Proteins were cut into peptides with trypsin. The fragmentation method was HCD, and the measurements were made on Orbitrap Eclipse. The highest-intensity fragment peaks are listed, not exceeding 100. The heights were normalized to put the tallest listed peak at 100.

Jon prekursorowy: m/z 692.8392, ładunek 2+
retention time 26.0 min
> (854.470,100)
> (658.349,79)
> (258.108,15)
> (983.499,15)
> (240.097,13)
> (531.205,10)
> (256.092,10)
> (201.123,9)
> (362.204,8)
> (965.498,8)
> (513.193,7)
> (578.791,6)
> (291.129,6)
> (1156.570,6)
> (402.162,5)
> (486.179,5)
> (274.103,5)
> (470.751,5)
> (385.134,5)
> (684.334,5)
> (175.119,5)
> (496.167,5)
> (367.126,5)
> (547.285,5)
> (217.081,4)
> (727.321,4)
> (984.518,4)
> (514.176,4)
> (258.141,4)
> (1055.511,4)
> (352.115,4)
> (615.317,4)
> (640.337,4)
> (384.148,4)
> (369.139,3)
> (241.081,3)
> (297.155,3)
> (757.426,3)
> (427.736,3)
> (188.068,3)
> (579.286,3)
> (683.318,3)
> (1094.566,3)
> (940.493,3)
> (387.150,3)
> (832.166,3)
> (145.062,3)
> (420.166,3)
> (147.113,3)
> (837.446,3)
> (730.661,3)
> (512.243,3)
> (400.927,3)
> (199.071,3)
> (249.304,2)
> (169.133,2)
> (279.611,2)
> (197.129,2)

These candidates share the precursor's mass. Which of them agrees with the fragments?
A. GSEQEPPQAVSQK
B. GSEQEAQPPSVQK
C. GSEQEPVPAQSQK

Best fit: C

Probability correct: 99%
Fragment matches: 145.062 -> b2 | 147.113 -> y1 | 169.133 -> internal PV-28 | 197.129 -> internal PV | 199.071 -> internal SE-18 | 217.081 -> internal SE | 240.097 -> internal EQ-18 | 256.092 -> b3-18 | 258.108 -> internal EQ | 258.141 -> y2-17 | 274.103 -> b3 | 297.155 -> internal PAQ | 362.204 -> y3 | 369.139 -> internal EQE-18 | 384.148 -> b4-18 | 385.134 -> b4-17 | 387.150 -> internal EQE | 402.162 -> b4 | 427.736 -> y8^2+ | 512.243 -> internal PAQSQ | 513.193 -> b5-18 | 514.176 -> b5-17 | 531.205 -> b5 | 547.285 -> y10-18^2+ | 640.337 -> y6-18 | 658.349 -> y6 | 684.334 -> p-17^2+ | 727.321 -> b7 | 757.426 -> y7 | 837.446 -> y8-17 | 854.470 -> y8 | 965.498 -> y9-18 | 983.499 -> y9 | 1094.566 -> y10-17